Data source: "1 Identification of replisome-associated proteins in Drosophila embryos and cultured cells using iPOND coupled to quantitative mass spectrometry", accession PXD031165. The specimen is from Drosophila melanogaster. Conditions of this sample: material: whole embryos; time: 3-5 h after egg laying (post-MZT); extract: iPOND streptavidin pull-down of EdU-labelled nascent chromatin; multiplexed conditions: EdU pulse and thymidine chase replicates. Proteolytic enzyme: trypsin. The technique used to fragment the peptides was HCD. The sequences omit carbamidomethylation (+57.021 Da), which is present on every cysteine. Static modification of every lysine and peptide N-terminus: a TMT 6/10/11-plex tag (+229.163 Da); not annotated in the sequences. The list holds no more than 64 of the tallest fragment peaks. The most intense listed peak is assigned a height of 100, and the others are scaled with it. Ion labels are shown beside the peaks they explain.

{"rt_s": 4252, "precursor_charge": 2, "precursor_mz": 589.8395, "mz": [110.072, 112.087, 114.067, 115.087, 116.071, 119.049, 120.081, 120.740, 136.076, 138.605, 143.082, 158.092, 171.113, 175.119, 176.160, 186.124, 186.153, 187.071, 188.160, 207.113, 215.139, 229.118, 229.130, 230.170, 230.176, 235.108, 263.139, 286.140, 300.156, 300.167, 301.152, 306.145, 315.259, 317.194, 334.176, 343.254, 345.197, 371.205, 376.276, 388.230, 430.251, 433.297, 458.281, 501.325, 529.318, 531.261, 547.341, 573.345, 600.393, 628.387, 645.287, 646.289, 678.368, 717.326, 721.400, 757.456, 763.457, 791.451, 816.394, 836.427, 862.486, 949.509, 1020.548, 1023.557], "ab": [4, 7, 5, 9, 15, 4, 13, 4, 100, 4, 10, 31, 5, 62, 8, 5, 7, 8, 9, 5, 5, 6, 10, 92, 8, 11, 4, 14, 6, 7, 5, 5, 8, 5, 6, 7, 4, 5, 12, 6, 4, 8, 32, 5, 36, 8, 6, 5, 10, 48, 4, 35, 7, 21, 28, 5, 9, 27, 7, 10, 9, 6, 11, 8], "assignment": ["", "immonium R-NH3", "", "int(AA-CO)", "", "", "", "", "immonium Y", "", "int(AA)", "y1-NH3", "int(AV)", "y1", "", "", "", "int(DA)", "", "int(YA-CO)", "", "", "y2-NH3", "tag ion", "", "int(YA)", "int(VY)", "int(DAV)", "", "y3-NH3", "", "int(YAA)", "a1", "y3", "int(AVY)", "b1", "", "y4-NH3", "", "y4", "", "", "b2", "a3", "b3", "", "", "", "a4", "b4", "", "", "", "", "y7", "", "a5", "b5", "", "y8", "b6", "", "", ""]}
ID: IDAVYAAAR (prob. 99%)
Modified residues: only the fixed ones
Molecular formula: C50[13C]4H88N13[15N]O15
Theoretical neutral mass: 1177.6658 Da
Mass error: -1.2 ppm
Matched intensity: 71%
Cleavages seen: 7 of 8
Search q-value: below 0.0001
Neutral mass: 1177.664 Da
Order not fixed by the main ion series: none